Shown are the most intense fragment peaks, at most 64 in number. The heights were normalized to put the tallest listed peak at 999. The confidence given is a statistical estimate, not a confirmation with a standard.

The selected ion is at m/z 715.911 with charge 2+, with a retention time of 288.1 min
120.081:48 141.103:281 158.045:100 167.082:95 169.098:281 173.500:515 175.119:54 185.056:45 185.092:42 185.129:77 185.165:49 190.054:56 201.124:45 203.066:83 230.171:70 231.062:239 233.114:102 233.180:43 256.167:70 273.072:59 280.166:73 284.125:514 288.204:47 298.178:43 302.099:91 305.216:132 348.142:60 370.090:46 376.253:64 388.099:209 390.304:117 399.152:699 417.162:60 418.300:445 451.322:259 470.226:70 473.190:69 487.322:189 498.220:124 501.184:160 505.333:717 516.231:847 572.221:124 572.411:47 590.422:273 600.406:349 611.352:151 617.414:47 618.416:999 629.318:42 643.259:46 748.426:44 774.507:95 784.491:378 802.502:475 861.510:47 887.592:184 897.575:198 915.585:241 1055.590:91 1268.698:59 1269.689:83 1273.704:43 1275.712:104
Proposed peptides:
- [TMTpro]-ISIPSLPADDV: high, 99%
Chemical formula: C58[13C]7H108N12[15N]2O21; Theoretical neutral mass: 1429.7989 Da; Share of listed intensity explained: 73%; Protein match: Protein WWC2 (Wwc2, Q6NXJ0); Taxon: Mus musculus; Observed mass: 1429.807 Da; Residues whose order the peaks leave open: P4-S5, P7-A8, D10-V11
Annotated peaks: int PA-28 = 141.103; int PS-18 = 167.082; int PA = 169.098; int PS = 185.092; int SI = 201.124; int DD-28 = 203.066; int DD = 231.062; y2 = 233.114; int SIP-18 = 280.166; int PAD = 284.125; int SIP = 298.178; int ADD = 302.099; whole tag = 305.216; y3 = 348.142; a1 = 390.304; int PADD = 399.152; b1 = 418.300; b2-18 = 487.322; y5-18 = 498.220; b2 = 505.333; y5 = 516.231; a3 = 590.422; b3-18 = 600.406; b3 = 618.416; y6 = 629.318; a5 = 774.507; b5-18 = 784.491; b5 = 802.502; a6 = 887.592; b6-18 = 897.575; b6 = 915.585

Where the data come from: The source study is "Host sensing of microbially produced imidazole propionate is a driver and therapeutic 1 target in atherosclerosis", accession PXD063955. Source species: Mus musculus. Proteins were proteolysed with trypsin. Setup: Orbitrap Fusion, HCD.